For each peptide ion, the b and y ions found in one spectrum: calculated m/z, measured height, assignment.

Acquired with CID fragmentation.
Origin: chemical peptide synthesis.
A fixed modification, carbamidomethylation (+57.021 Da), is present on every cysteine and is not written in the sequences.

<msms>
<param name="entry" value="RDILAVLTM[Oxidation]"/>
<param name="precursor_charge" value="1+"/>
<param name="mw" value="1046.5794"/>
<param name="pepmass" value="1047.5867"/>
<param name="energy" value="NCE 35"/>
<productMz>385.219 479.253 498.303 569.341 668.409 776.459 781.493 882.541</productMz>
<intensity>5 1 10 15 19 3 27 100</intensity>
<assignment>"b3" "y4" "b4" "b5" "b6" "y7" "b7" "b8"</assignment>
</msms>

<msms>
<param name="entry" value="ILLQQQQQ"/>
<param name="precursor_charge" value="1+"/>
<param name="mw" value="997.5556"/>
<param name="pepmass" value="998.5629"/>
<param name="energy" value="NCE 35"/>
<productMz>340.259 403.194 468.318 531.252 596.377 659.311 724.435 772.395 852.494 885.479</productMz>
<intensity>2 7 8 17 31 20 62 49 100 6</intensity>
<assignment>"b3" "y3" "b4" "y4" "b5" "y5" "b6" "y6" "b7" "y7"</assignment>
</msms>

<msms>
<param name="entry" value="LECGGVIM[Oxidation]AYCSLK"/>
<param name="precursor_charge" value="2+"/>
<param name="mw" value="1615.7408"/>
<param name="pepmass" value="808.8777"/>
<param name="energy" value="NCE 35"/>
<productMz>243.134 347.229 403.165 460.186 501.243 507.260 517.208 550.778 616.276 670.323 687.814 729.360 741.360 752.336 876.395 888.395 947.432 1001.479 1100.548 1110.496 1157.569 1214.591 1270.526 1357.558 1374.621 1470.643</productMz>
<intensity>2 5 7 2 1 19 2 1 19 15 100 15 22 6 8 49 7 72 9 11 11 24 6 3 10 6</intensity>
<assignment>"b2" "y3" "b3" "b4" "y8 2+" "y4" "b5" "y9 2+" "b6" "y5" "y12 2+" "b7" "y6" "y13 2+" "b8" "y7" "b9" "y8" "y9" "b10" "y10" "y11" "b11" "b12" "y12" "b13"</assignment>
</msms>

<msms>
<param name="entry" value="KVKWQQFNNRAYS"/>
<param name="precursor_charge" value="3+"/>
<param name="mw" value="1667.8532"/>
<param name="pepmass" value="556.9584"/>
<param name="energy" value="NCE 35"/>
<productMz>228.171 269.113 335.705 356.266 362.672 399.735 436.206 473.269 496.251 500.236 530.290 542.345 564.265 587.312 610.294 657.305 665.362 670.404 700.881 721.352 724.337 770.886 782.413 798.462 871.406 999.464 1127.523 1313.602</productMz>
<intensity>5 10 5 4 1 4 5 7 11 5 7 5 1 3 29 12 7 11 40 49 77 100 99 5 45 11 1 3</intensity>
<assignment>"b2" "y2" "b5 2+" "b3" "y6 2+" "b6 2+" "y7 2+" "b7 2+" "y4" "y8 2+" "b8 2+" "b4" "y9 2+" "b9 2+" "y5" "y10 2+" "b10 2+" "b5" "b11 2+" "y11 2+" "y6" "y12 2+" "b12 2+" "b6" "y7" "y8" "y9" "y10"</assignment>
</msms>

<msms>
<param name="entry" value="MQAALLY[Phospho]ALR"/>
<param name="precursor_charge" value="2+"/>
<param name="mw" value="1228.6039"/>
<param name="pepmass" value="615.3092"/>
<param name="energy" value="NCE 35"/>
<productMz>175.119 260.106 288.203 331.143 358.181 359.240 402.181 414.723 450.241 485.760 515.265 549.789 602.270 628.349 715.354 828.438 871.378 899.475 942.415 970.512 1055.500 1098.571</productMz>
<intensity>3 29 14 33 2 12 22 2 1 4 26 16 54 14 68 70 10 51 13 100 17 1</intensity>
<assignment>"y1" "b2" "y2" "b3" "y5 2+" "y3" "b4" "y6 2+" "y7 2+" "y8 2+" "b5" "y9 2+" "y4" "b6" "y5" "y6" "b7" "y7" "b8" "y8" "b9" "y9"</assignment>
</msms>

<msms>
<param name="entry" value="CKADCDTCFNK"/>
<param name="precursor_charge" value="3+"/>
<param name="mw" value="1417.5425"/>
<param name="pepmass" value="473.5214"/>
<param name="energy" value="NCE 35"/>
<productMz>261.156 318.117 335.155 375.631 408.224 426.155 506.170 568.255 579.704 635.228 636.726 669.302 750.255 784.329</productMz>
<intensity>10 10 10 29 14 100 10 43 10 10 10 14 5 5</intensity>
<assignment>"y2" "b5 2+" "y5 2+" "b6 2+" "y3" "b7 2+" "b8 2+" "y4" "b9 2+" "b5" "b10 2+" "y5" "b6" "y6"</assignment>
</msms>

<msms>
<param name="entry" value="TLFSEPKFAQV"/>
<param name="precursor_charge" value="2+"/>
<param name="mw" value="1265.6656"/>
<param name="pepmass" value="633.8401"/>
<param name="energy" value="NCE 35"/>
<productMz>215.139 246.145 317.182 362.207 449.239 464.250 511.271 526.774 575.301 578.282 592.345 689.398 803.430 818.441 905.473 950.498 1021.535 1052.541 1149.594</productMz>
<intensity>14 4 7 12 5 2 3 43 100 37 2 81 3 10 31 4 17 42 7</intensity>
<assignment>"b2" "y2" "y3" "b3" "b4" "y4" "b9 2+" "y9 2+" "b10 2+" "b5" "y5" "y6" "b7" "y7" "y8" "b8" "b9" "y9" "b10"</assignment>
</msms>

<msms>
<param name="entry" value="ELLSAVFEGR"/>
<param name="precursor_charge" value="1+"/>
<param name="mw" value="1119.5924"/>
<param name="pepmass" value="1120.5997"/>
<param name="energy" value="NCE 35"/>
<productMz>356.218 361.183 508.251 514.287 607.320 613.356 678.357 760.424 765.389 878.473 889.467 946.488 991.557</productMz>
<intensity>2 3 7 6 7 8 13 8 12 12 3 3 100</intensity>
<assignment>"b3" "y3" "y4" "b5" "y5" "b6" "y6" "b7" "y7" "y8" "b8" "b9" "y9"</assignment>
</msms>

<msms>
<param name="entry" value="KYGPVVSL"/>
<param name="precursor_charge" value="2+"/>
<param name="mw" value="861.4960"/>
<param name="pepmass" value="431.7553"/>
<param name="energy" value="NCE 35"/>
<productMz>132.102 219.134 292.166 318.202 322.692 349.187 366.208 417.271 514.324 545.308 571.345 644.377 731.409</productMz>
<intensity>10 65 8 15 1 3 13 4 4 25 10 100 37</intensity>
<assignment>"y1" "y2" "b2" "y3" "b6 2+" "b3" "b7 2+" "y4" "y5" "b5" "y6" "b6" "b7"</assignment>
</msms>

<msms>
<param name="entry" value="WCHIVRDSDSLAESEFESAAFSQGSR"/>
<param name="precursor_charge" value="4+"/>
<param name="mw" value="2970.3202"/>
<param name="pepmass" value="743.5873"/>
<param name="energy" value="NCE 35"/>
<productMz>262.151 267.635 319.172 323.157 341.169 347.117 352.168 376.688 390.510 412.206 426.719 447.231 455.723 457.215 480.894 484.176 520.244 523.909 527.748 534.263 552.919 585.261 593.778 595.934 597.260 628.777 644.956 658.299 681.331 685.320 687.971 696.329 701.815 716.981 720.838 752.369 759.340 764.339 766.337 785.359 792.363 801.855 813.362 823.406 828.875 830.058 842.373 852.430 858.397 875.744 885.059 893.397 901.913 904.066 910.438 929.088 933.077 959.427 966.931 967.457 1002.943 1031.452 1039.480 1060.456 1074.968 1110.487 1138.507 1146.005 1169.516 1219.540 1244.583 1256.548 1315.591 1369.632</productMz>
<intensity>5 1 24 2 5 3 1 5 1 4 3 34 4 2 2 1 2 6 1 76 3 14 3 5 7 6 18 4 100 17 40 5 8 56 18 73 14 52 3 25 5 8 44 17 11 8 47 4 6 5 23 56 6 39 22 7 23 5 17 18 10 31 7 2 4 19 4 57 2 3 2 2 2 1</intensity>
<assignment>"y2" "y5 2+" "y3" "b7 3+" "y6 2+" "b2" "b8 3+" "y7 2+" "b9 3+" "y8 2+" "b6 2+" "y4" "y9 2+" "b11 3+" "b12 3+" "b3" "y10 2+" "b13 3+" "b8 2+" "y5" "b14 3+" "b9 2+" "y11 2+" "b15 3+" "b4" "b10 2+" "b16 3+" "y12 2+" "y6" "b11 2+" "b17 3+" "b5" "y13 2+" "b18 3+" "b12 2+" "y7" "y21 3+" "b20 3+" "y14 2+" "b13 2+" "y22 3+" "y15 2+" "b21 3+" "y8" "b14 2+" "y23 3+" "b22 3+" "b6" "y16 2+" "y24 3+" "b23 3+" "b15 2+" "y17 2+" "b24 3+" "y9" "y25 3+" "b25 3+" "y18 2+" "b16 2+" "b7" "y19 2+" "b17 2+" "y10" "y20 2+" "b18 2+" "b19 2+" "y21 2+" "b20 2+" "b9" "b21 2+" "y23 2+" "b10" "y12" "b11"</assignment>
</msms>